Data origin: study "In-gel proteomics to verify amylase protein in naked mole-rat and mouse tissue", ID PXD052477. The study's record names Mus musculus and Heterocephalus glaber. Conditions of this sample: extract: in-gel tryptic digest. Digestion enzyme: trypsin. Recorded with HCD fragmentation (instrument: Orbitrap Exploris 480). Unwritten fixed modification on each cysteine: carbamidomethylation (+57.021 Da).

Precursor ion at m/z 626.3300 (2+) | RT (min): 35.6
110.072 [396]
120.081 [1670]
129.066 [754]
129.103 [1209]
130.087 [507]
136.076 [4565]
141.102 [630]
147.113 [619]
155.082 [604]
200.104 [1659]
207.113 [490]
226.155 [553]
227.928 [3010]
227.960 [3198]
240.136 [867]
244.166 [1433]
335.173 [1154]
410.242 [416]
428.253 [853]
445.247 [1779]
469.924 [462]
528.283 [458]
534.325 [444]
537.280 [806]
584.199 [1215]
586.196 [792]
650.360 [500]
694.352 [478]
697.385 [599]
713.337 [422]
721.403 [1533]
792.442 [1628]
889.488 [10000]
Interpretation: AGAYPAALQAYR
P(correct): 0.99
Mods: none
Formula: C57H86N16O16
Monoisotopic mass: 1250.6408 Da
Matched intensity: 53%
Bonds covered: 7 of 11
Protein: Sorting nexin-15 (Snx15, A0AAX6QYL7)
Position in protein: 302-313
Species: Heterocephalus glaber
Precursor neutral mass: 1250.645 Da
Residues whose order the peaks leave open: A1-G2, Q9-R12
Ions assigned:
110.072 [396] [?]
120.081 [1670] [?]
129.066 [754] [b2]
129.103 [1209] [?]
130.087 [507] [?]
136.076 [4565] [imm Y]
141.102 [630] [?]
147.113 [619] [?]
155.082 [604] [?]
200.104 [1659] [b3]
207.113 [490] [?]
226.155 [553] [?]
227.928 [3010] [?]
227.960 [3198] [?]
240.136 [867] [internal PAA]
244.166 [1433] [?]
335.173 [1154] [?]
410.242 [416] [?]
428.253 [853] [?]
445.247 [1779] [y8^2]
469.924 [462] [?]
528.283 [458] [?]
534.325 [444] [?]
537.280 [806] [y4]
584.199 [1215] [?]
586.196 [792] [?]
650.360 [500] [y5]
694.352 [478] [?]
697.385 [599] [?]
713.337 [422] [?]
721.403 [1533] [y6]
792.442 [1628] [y7]
889.488 [10000] [y8]